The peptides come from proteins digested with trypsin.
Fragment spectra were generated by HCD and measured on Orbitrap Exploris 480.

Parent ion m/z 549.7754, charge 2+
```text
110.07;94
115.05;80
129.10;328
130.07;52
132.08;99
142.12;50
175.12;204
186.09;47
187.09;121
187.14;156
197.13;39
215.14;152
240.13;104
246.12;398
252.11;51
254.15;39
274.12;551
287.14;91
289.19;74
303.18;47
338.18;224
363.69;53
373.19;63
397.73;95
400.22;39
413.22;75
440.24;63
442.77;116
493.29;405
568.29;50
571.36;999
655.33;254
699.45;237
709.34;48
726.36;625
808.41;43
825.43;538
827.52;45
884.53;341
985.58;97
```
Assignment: SWVASQHQR
Assignment confidence: 99%
Molecular formula: C47H71N17O14 | Theoretical neutral mass: 1097.5366 Da | Share of listed intensity explained: 44% | Bonds covered: 7 of 8 | Order taken from the database: S1-W2
Ions assigned:
```text
110.07;94 <immonium H>
115.05;80 <?>
129.10;328 <?>
130.07;52 <?>
132.08;99 <?>
142.12;50 <?>
175.12;204 <y1>
186.09;47 <?>
187.09;121 <?>
187.14;156 <?>
197.13;39 <?>
215.14;152 <?>
240.13;104 <?>
246.12;398 <a2>
252.11;51 <?>
254.15;39 <?>
274.12;551 <b2>
287.14;91 <internal ASQ>
289.19;74 <?>
303.18;47 <y2>
338.18;224 <?>
363.69;53 <y6++>
373.19;63 <b3>
397.73;95 <?>
400.22;39 <?>
413.22;75 <y7++>
440.24;63 <y3>
442.77;116 <?>
493.29;405 <?>
568.29;50 <y4>
571.36;999 <?>
655.33;254 <y5>
699.45;237 <?>
709.34;48 <y6-NH3>
726.36;625 <y6>
808.41;43 <y7-NH3>
825.43;538 <y7>
827.52;45 <?>
884.53;341 <?>
985.58;97 <?>
```
Another precursor seems to contribute: ITGQKPVVTR [z=2] - b2 215.14, b4 400.22, y5 571.36, y6 699.45, y8 884.53, y9 985.58